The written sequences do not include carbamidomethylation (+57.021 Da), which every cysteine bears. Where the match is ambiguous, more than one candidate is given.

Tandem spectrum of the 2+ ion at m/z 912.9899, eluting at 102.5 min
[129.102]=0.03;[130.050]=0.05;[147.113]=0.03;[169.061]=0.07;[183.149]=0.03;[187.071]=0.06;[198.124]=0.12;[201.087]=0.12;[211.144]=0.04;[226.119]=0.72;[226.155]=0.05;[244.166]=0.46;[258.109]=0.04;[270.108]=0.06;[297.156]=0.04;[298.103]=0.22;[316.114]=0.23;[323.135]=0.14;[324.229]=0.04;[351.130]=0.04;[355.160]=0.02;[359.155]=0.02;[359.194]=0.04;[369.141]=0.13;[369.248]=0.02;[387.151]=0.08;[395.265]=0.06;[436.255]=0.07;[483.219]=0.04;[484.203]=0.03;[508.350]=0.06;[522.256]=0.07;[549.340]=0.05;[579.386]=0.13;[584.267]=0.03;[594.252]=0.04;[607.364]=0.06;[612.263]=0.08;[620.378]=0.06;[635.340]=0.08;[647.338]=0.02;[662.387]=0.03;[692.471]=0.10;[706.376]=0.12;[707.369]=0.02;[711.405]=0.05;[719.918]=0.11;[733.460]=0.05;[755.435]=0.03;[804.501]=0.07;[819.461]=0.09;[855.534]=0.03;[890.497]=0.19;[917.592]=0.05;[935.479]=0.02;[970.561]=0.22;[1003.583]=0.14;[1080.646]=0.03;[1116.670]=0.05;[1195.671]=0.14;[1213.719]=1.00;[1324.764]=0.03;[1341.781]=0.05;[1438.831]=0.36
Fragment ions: 129.102 is y1-H2O, 147.113 is y1, 169.061 is b2-H2O, 183.149 is int. PL-CO, 187.071 is b2, 198.124 is int. PQ-CO, 201.087 is int. EA, 211.144 is int. PL, 226.119 is int. PQ, 226.155 is y2-H2O, 244.166 is y2, 258.109 is int. GEA, 297.156 is int. APQ, 298.103 is b3-H2O, 316.114 is b3, 324.229 is int. PLL, 355.160 is int. GEAP, 359.155 is a4, 359.194 is y3, 369.141 is b4-H2O, 369.248 is int. LALA, 387.151 is b4, 395.265 is int. PLLA, 436.255 is int. PQPL, 484.203 is b5, 508.350 is int. PLLAL, 522.256 is y4, 549.340 is int. PQPLL, 579.386 is int. PLLALA, 584.267 is a6, 594.252 is b6-H2O, 607.364 is y11²⁺, 612.263 is b6, 620.378 is int. PQPLLA, 635.340 is y5, 662.387 is y12-H2O²⁺, 706.376 is y6, 711.405 is y13-NH3²⁺, 719.918 is y13²⁺, 755.435 is y14²⁺, 819.461 is y7, 890.497 is y8, 935.479 is b9, 1003.583 is y9, 1116.670 is y10, 1213.719 is y11, 1341.781 is y12, 1438.831 is y13
Best hit: EGEAPQPLLALAIYDPK
ID confidence: near certain, 99%
Chemical formula: C84H133N19O26; Monoisotopic mass: 1823.9669 Da; Explained intensity: 84%; Bond coverage: 15 of 16; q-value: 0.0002; Order taken from the database: E1-G2

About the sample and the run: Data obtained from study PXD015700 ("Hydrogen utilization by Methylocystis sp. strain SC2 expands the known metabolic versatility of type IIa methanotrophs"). Source organism: Methylocystis hydrogenophila. Recorded for this sample: strain: SC2; material: cells. Digested with trypsin. Instrument of acquisition: Q Exactive.